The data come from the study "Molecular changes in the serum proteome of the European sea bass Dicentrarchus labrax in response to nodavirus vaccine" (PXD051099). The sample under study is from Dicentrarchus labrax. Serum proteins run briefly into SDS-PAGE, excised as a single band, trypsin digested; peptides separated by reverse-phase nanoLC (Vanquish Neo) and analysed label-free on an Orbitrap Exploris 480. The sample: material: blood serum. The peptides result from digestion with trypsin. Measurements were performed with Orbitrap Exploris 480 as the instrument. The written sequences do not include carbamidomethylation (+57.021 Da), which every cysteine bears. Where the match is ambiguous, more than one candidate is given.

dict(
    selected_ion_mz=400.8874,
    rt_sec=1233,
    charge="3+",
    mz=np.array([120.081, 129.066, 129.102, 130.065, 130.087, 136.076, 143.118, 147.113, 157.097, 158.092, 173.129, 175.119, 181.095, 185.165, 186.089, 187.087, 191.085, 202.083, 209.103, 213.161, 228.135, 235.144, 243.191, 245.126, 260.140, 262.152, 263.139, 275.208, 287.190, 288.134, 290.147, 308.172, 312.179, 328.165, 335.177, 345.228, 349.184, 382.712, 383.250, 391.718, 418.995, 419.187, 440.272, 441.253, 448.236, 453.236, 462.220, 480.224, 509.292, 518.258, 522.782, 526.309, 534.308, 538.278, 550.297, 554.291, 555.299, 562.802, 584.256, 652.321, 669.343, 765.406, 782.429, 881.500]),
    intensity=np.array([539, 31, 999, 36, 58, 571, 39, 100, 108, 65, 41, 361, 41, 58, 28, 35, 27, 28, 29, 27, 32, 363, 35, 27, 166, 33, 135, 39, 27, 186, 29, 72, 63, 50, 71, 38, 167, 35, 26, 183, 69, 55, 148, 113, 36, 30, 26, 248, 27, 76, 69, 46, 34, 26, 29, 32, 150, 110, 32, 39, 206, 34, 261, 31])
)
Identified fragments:
175.119,y1 +R
312.179,y2 +H
440.272,y3 +K
555.299,y4 +N(deam)
669.343,y5 +N
335.177,y5^2
782.429,y6 +L
391.718,y6^2
881.500,y7 +V
441.253,y7^2
522.782,y8^2 +Y
157.097,b2 +GV
158.092,y1-NH3
538.278,y4-NH3
652.321,y5-NH3
765.406,y6-NH3
129.102,a2
185.165,internal VL-CO
213.161,internal VL
228.135,internal LN
235.144,internal VY-CO
263.139,internal VY
136.076,immonium Y
Match: GVYVLNN(deam)KHR (0.99)
Mods: deamidation on N7; Theoretical neutral mass: 1199.6411 Da; Precursor mass error: -0.6 ppm; Intensity explained: 59%; Cleavages seen: 8 of 9; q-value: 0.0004; From protein: Complement component c3-2 (C3, F8R8R1); Position in protein: 591-600; Order taken from the database: G1-V2